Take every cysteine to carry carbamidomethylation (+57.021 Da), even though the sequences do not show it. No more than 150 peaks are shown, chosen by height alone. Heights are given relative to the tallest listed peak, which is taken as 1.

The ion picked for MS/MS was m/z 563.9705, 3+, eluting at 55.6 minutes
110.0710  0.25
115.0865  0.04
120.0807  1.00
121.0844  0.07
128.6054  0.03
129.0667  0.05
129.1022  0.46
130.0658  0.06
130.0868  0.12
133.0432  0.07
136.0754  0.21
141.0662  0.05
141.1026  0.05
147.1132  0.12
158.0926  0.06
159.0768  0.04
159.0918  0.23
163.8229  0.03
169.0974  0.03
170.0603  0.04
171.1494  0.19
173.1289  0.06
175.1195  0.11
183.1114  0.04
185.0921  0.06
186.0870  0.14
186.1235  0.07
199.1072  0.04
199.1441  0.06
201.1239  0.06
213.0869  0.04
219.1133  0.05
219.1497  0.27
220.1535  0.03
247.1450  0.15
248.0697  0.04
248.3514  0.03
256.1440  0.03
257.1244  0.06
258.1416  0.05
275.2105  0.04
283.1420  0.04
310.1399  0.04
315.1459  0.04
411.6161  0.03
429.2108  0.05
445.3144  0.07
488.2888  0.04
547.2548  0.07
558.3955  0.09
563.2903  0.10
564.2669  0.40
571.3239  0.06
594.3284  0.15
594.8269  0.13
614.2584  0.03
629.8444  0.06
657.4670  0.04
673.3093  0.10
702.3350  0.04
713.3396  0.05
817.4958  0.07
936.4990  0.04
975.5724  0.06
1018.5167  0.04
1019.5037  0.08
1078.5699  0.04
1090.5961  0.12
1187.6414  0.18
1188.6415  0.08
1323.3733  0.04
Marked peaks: y1 147.11, y2 275.21, y4 445.31, y5 558.40, y6 657.47, y7 817.50, y9 975.57, y9++ 488.29, y10 1090.60, y11 1187.64, y11++ 594.33, y12++ 629.84, b2 247.15, y1-H2O 129.10, y1-NH3 130.09, a2 219.15, int SA-H2O 141.07, int AP-CO 141.10, int AN-CO 158.09, int SA 159.08, int AP 169.10, int PD-CO 185.09, int AN 186.09, int PD 213.09, int FA 219.11, int ANA 257.12, int NAP 283.14, F immonium 120.08, C(cam) immonium 133.04, F immonium iso1 121.08, a2 iso1 220.15, y11++ iso1 594.83, y11 iso1 1188.64
Candidate sequences:
- VFANAPDSACVIGLKK (confidence 99%)
Modifications: only the fixed ones
Molecular formula: C75H124N20O22S
Calculated mass: 1688.8920 Da
Error: -1.4 ppm
Matched intensity: 57%
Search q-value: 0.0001
Protein match: ATP-dependent 6-phosphofructokinase, liver type (PFKL, P17858)
Position in protein: 699-714
Species: Homo sapiens
Neutral mass: 1688.890 Da
Order taken from the database: V1-F2, A3-N4, S8-A9, G13-L14

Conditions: Taxonomy: Homo sapiens. Conditions of this sample: material: urine; method: Orbitrap Exploris 480, FAIMS 3 compensation voltages, 180 min gradient. Cleaved with trypsin. Tandem mass spectra were obtained by HCD.